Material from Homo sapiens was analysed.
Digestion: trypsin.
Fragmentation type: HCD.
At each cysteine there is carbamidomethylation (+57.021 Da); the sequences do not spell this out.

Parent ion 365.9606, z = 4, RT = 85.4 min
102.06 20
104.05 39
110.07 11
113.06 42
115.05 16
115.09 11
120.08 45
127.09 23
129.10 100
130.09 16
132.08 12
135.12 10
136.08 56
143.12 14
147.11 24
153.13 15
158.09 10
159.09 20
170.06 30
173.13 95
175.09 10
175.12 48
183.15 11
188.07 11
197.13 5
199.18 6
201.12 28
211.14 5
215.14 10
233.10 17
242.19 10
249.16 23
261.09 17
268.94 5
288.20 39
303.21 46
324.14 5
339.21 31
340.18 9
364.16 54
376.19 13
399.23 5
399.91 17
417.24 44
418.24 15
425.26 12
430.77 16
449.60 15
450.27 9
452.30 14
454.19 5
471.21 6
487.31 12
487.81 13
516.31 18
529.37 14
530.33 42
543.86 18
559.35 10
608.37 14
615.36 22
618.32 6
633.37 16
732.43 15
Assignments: y1 175.12, y2 303.21, y3 418.24, y5 633.37, y6 732.43, y7 2+ 430.77, y8 2+ 487.31, y9 2+ 543.86, y10 2+ 608.37, y11 3+ 449.60, b1 115.05, y1-NH3 158.09, y5-H2O 615.36, E immonium 102.06, M immonium 104.05, y8 2+ isotope 487.81
Ranked matches:
1) [Carbamyl]-AMELLKVSKDKR (prob. 0.99)
Calculated mass: 1459.8181 Da
Precursor mass error: -3.3 ppm
Explained intensity: 24%
Neutral mass: 1459.813 Da
Residues the ladder does not order: S8-K9